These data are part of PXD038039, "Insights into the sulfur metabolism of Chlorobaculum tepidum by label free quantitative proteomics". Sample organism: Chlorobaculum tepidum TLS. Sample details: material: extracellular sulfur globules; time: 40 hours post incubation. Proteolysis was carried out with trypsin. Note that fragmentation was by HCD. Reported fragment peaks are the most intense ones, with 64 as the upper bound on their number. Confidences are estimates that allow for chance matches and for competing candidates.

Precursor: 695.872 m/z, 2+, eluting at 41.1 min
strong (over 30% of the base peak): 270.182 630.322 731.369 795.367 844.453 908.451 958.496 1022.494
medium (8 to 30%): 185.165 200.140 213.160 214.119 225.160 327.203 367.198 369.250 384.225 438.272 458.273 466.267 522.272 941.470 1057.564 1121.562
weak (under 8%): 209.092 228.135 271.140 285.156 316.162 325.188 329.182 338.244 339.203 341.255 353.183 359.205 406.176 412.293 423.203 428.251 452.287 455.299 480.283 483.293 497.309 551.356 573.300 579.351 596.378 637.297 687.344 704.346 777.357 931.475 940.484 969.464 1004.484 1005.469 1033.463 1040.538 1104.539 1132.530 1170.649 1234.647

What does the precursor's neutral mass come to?
The calculation (m/z − 1.00728) × 2 returns 1389.729 Da.

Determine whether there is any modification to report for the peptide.
Yes, namely oxidation on M12.

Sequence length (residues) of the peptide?
Number of residues: 13.

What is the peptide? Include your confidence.
GVLVNITGDVTM[Oxidation]R
Chance of being right: 0.99

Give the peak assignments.
  185.165 internal VL-CO
  200.140 internal NI-CO
  213.160 internal VL
  214.119 internal VN
  228.135 internal NI
  270.182 b3
  327.203 internal LVN
  329.182 internal NIT
  341.255 a4
  359.205 y3-CH4SO
  369.250 b4
  406.176 y3-NH3
  423.203 y3
  428.251 internal VNIT
  455.299 a5
  458.273 y4-CH4SO
  466.267 b5-NH3
  483.293 b5
  522.272 y4
  573.300 y5-CH4SO
  579.351 b6-NH3
  596.378 b6
  630.322 y6-CH4SO
  637.297 y5
  731.369 y7-CH4SO
  777.357 y7-H2O
  795.367 y7
  844.453 y8-CH4SO
  908.451 y8
  958.496 y9-CH4SO
  1004.484 y9-H2O
  1005.469 y9-NH3
  1022.494 y9
  1057.564 y10-CH4SO
  1104.539 y10-NH3
  1121.562 y10
  1170.649 y11-CH4SO
  1234.647 y11

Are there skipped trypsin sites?
Missed cleavages: none.